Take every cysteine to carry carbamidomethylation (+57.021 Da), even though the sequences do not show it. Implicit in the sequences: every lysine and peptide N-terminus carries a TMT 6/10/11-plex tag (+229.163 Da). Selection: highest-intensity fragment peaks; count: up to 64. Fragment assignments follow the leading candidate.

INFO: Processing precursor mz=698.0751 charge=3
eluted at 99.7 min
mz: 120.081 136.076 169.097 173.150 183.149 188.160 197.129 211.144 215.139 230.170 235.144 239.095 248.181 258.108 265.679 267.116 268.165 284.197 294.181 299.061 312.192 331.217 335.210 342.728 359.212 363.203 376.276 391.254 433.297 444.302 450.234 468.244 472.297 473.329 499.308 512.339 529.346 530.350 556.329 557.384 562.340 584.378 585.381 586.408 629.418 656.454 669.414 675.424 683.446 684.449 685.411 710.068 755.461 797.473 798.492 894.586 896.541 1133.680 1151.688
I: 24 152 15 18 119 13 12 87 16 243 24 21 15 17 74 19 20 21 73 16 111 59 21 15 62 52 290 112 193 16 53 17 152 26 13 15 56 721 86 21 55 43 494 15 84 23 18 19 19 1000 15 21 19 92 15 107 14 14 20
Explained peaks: 684.449 (b4), 530.350 (y3), 585.381 (b3), 376.276 (y1), 230.170 (intact tag), 433.297 (y2), 136.076 (imm(Y)), 472.297 (b2), 183.149 (int. PL-28), 312.192 (int. PLT), 894.586 (b6), 211.144 (int. PL), 629.418 (y4), 265.679 (y3^2), 294.181 (int. PLT-18), 359.212 (b1), 331.217 (a1), 656.454 (a4), 557.384 (a3), 1151.688 (b9-18), 215.139 (int. LT), 444.302 (a2), 512.339 (y3-18), 197.129 (int. VP)
Putative peptide: ELLVPLTSSMYVPGK (confidence 0.99)
PTMs: only the fixed ones
Elemental formula: C91[13C]8H164N18[15N]2O26S
Calculated monoisotopic mass: 2091.2055 Da
Matched intensity: 80%
Cleavages seen: 9 of 14
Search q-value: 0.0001
Organism: Mus musculus
Neutral mass: 2091.203 Da
Order not fixed by the main ion series: P5-L6, T7-Y11

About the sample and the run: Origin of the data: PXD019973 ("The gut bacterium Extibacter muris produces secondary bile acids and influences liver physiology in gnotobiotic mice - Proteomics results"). Species: Mus musculus. The sample: material: liver. The enzyme used for digestion was trypsin. Mass spectrometer: Q Exactive HF.